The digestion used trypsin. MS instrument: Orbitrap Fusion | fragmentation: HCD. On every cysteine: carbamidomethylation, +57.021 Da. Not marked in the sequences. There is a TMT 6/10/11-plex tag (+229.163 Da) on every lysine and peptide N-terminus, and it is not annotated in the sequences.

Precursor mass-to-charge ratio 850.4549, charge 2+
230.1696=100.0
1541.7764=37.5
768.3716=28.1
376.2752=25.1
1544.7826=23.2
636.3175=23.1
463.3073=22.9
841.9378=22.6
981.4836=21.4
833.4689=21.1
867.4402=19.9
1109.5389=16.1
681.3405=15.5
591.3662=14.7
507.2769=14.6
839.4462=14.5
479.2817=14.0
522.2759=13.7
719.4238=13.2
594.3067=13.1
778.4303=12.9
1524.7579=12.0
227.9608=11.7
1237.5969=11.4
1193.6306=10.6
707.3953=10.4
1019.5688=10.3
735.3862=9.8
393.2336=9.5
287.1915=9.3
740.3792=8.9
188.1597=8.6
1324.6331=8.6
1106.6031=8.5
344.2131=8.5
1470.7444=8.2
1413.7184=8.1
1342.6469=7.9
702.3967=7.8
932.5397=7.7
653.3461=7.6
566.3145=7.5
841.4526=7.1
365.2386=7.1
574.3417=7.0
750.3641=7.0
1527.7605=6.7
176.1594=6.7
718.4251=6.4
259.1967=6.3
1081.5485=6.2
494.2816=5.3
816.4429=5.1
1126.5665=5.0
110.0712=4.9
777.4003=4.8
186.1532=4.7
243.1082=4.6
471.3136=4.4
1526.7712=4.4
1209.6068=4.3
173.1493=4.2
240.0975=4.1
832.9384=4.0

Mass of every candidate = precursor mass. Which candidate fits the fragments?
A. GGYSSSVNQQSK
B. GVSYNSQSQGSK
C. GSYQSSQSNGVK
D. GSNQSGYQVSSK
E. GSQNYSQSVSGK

Answer A: GGYSSSVNQQSK.

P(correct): 99%
Fragment ions: 230.1696: whole tag, 768.3716: b6, 376.2752: y1, 463.3073: y2, 841.9378: p-NH3 2+, 981.4836: b8, 833.4689: y5, 867.4402: b7, 1109.5389: b9, 681.3405: b5, 591.3662: y3, 507.2769: b3, 839.4462: a7, 479.2817: a3, 719.4238: y4, 594.3067: b4, 1237.5969: b10, 1193.6306: y9, 1019.5688: y7, 287.1915: b1, 740.3792: a6, 1324.6331: b11, 1106.6031: y8, 344.2131: b2, 1413.7184: y11, 702.3967: y4-NH3, 932.5397: y6, 653.3461: a5, 566.3145: a4, 841.4526: p-H2O 2+, 574.3417: y3-NH3, 750.3641: b6-H2O, 259.1967: a1, 1081.5485: a9, 816.4429: y5-NH3, 243.1082: internal NQ, 1209.6068: a10